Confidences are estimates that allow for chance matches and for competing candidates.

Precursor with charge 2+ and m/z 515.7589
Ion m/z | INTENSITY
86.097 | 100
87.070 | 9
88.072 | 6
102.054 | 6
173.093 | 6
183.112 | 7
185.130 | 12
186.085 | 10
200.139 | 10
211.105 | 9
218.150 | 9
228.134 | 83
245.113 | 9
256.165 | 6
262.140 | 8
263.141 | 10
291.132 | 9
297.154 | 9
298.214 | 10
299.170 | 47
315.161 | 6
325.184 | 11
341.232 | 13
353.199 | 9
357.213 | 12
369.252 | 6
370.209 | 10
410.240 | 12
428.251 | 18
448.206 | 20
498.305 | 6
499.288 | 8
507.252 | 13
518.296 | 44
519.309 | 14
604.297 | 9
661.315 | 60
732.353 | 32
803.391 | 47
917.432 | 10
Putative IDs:
  INAAGGVN[Deamidated]GEK (0.95)
PTMs: deamidation on N8 | Theoretical neutral mass: 1029.5091 Da | Error: -5.7 ppm | Bonds covered: 6 of 10 | Precursor neutral mass: 1029.503 Da | Order not shown by the fragments: G6-V7, N8-K11
Fragment annotation:
86.097 → imm. L/I
102.054 → imm. E
200.139 → a2
211.105 → b2-NH3
228.134 → b2
299.170 → b3
370.209 → b4
448.206 → y4
507.252 → prec-NH3++
604.297 → y6
661.315 → y7
732.353 → y8
803.391 → y9
917.432 → y10

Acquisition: Biological source: Pseudomonas putida KT2440. Cell pellet proteins extracted, quantified by BioRad DC assay, reduced, alkylated, trypsin digested; 20 ug peptides analysed on Agilent 1290 UHPLC coupled to 6550 iFunnel Q-TOF. Sample details: strain: KT2440; material: cell pellet; time: 10 hours. For digestion, trypsin was used. Which instrument? 6550 iFunnel Q-TOF LC/MS.